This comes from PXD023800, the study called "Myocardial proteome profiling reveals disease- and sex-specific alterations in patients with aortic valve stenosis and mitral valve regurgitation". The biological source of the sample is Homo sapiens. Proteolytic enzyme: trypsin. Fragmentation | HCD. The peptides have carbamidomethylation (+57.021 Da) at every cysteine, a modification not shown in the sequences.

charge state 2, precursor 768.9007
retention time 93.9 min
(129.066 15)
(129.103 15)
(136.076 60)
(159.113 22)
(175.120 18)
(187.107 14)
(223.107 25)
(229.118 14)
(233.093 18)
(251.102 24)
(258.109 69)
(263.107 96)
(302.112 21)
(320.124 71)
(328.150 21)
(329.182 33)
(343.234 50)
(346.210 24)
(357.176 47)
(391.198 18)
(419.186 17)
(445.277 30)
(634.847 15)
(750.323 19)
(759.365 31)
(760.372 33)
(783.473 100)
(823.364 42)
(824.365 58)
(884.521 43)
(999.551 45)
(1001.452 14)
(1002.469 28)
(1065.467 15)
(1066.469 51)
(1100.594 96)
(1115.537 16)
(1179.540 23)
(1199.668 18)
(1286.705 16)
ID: YSSVTDTPQIVQAK
ID confidence: confident
Modified residues: none
Calculated monoisotopic mass: 1535.7831 Da
Error: +2.4 ppm
Intensity explained: 52%
Backbone bonds with an ion: 8 of 13
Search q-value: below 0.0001
Protein match: Nebulin-related-anchoring protein (NRAP, Q86VF7)
Location: 488-501
Precursor neutral mass: 1535.787 Da
Order not shown by the fragments: Y1-S2, P8-I10, Q12-K14
Peak annotations: 129.103 (y1-H2O), 136.076 (imm. Y), 159.113 (internal SV-CO), 187.107 (internal SV), 223.107 (a2), 233.093 (b2-H2O), 251.102 (b2), 320.124 (b3-H2O), 329.182 (y3-NH3), 346.210 (y3), 419.186 (b4-H2O), 445.277 (y4), 634.847 (y12-H2O^2+), 760.372 (precursor-NH3^2+), 783.473 (y7), 884.521 (y8), 999.551 (y9), 1100.594 (y10), 1199.668 (y11), 1286.705 (y12)
Further peaks fit a co-eluting peptide: AGEVINQPM[+15.9949]MMAAR [z=2] - 129.066 (b2), 175.120 (y1), 258.109 (b3), 357.176 (b4), 823.364 (y7), 1065.467 (y9)